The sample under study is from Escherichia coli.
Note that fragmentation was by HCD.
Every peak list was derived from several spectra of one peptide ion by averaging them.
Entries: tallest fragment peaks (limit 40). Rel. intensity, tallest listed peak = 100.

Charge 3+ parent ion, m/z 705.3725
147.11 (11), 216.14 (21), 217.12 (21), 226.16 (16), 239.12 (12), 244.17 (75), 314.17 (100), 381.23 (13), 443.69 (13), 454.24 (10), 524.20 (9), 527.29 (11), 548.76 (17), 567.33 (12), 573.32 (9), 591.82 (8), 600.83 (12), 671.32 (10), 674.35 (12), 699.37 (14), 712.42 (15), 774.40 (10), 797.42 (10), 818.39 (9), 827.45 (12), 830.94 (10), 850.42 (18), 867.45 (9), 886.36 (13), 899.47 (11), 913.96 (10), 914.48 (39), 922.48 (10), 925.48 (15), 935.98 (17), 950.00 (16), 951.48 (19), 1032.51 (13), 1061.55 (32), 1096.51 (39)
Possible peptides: {"SKTHLTEQKFSDFALHPK": "99%"}
Modifications: none
Formula: C96H148N26O28
Monoisotopic mass: 2113.0956 Da
Explained intensity: 56%
Cleavages seen: 13 of 17
Protein: ATP-dependent RNA helicase RhlB (rhlB, P0A8J8)
Residues: 2-19
Order not fixed by the main ion series: S1-K2, T6-E7, F13-L15
Marked peaks:
147.11 11 y1
216.14 21 b2
217.12 21 ?
226.16 16 y2-H2O
239.12 12 int TH
244.17 75 y2
314.17 100 ?
381.23 13 y3
443.69 13 ?
454.24 10 b4
524.20 9 ?
527.29 11 b9++
548.76 17 ?
567.33 12 b5
573.32 9 ?
591.82 8 b10-H2O++
600.83 12 b10++
671.32 10 ?
674.35 12 ?
699.37 14 precursor-H2O+++
712.42 15 y6
774.40 10 y13++
797.42 10 b7
818.39 9 ?
827.45 12 y7
830.94 10 y14++
850.42 18 ?
867.45 9 b15++
886.36 13 ?
899.47 11 y15++
913.96 10 ?
914.48 39 y8
922.48 10 ?
925.48 15 b8
935.98 17 b16++
950.00 16 y16++
951.48 19 ?
1032.51 13 ?
1061.55 32 y9
1096.51 39 ?